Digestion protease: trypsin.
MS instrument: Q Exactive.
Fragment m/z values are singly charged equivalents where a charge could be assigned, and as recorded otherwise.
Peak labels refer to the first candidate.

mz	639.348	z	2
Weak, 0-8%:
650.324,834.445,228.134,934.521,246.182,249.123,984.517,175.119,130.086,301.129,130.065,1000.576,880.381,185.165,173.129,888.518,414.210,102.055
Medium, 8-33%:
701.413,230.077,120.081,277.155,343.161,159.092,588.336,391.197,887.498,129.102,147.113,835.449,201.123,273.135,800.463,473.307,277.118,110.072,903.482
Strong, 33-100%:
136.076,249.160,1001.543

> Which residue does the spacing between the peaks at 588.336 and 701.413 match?
Measured gap 113.077 versus residue mass 113.084: a match to leucine or isoleucine (L/I).

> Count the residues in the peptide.
It contains 10 residues.

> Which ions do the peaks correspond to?
147.113 y(1)
246.182 y(2)
473.307 y(4)
588.336 y(5)
701.413 y(6)
887.498 y(7)
1001.543 y(8)
277.155 b(2)
391.197 b(3)
129.102 y(1)-H2O
130.086 y(1)-NH3
984.517 y(8)-NH3
249.160 a(2)
228.134 int(LN)
230.077 int(DN)
273.135 int(NW-CO)
301.129 int(NW)
343.161 int(IDN)
414.210 int(LNW)
136.076 immonium Y
159.092 immonium W

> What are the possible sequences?
YLNWIDNIVK
P(correct): 0.99
Not ruled out: none

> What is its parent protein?
Peptidase S1 domain-containing protein (NEMVEDRAFT_v1g85993, A7RLC0), residues 248 to 257.

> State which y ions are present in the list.
y1, y2, y4, y5, y6, y7 and y8.